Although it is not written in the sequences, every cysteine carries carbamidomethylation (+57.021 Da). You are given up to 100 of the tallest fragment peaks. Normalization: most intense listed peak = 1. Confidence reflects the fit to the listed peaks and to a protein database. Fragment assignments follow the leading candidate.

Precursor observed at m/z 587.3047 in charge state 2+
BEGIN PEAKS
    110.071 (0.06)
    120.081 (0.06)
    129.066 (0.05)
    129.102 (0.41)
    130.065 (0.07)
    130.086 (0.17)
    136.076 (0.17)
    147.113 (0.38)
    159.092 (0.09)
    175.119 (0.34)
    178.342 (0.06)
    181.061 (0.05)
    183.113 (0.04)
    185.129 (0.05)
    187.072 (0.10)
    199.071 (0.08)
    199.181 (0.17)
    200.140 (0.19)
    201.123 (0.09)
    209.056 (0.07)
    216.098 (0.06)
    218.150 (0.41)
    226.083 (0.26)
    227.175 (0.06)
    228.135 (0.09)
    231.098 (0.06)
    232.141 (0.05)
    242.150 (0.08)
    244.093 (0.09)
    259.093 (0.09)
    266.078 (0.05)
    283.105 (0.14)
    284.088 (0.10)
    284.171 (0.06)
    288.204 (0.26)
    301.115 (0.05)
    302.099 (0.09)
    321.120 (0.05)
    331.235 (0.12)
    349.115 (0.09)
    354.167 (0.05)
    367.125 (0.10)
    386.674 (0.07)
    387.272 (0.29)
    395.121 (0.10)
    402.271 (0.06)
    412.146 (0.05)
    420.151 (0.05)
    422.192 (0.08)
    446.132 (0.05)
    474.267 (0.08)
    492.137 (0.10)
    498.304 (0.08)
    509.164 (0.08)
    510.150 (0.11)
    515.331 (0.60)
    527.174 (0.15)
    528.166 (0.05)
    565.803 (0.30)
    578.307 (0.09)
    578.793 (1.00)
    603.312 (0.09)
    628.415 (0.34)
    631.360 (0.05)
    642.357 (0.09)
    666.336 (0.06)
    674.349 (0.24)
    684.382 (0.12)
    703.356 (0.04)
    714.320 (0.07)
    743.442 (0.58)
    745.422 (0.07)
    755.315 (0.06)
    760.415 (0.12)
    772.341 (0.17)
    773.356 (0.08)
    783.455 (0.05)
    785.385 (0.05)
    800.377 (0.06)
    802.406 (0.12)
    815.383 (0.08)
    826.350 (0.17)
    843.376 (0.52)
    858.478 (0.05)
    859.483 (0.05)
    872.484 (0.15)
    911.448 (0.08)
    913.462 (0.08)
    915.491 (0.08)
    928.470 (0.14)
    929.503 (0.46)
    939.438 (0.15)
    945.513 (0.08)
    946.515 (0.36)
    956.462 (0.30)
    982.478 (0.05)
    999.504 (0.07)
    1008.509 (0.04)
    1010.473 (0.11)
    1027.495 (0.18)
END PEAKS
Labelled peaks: {"147.113": "y(1)", "218.150": "y(2)", "331.235": "y(3)", "402.271": "y(4)", "772.341": "b(5)", "386.674": "b(5)(2+)", "843.376": "b(6)", "422.192": "b(6)(2+)", "956.462": "b(7)", "1027.495": "b(8)", "129.102": "y(1)-H2O", "130.086": "y(1)-NH3", "200.140": "y(2)-H2O", "201.123": "y(2)-NH3", "755.315": "b(5)-NH3", "826.350": "b(6)-NH3", "939.438": "b(7)-NH3", "1010.473": "b(8)-NH3", "815.383": "a(6)", "928.470": "a(7)", "999.504": "a(8)", "578.793": "parent-NH3(2+)", "159.092": "imm(W)"}
Plausible peptides:
- [+43.0058]-RQEEWALAK (confidence 0.50)

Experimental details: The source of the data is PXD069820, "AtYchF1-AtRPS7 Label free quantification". Sample organism: Arabidopsis thaliana. Sample details: material: whole seedlings; time: 11 days old. Digested with trypsin. Instrument: Orbitrap Fusion Lumos, HCD.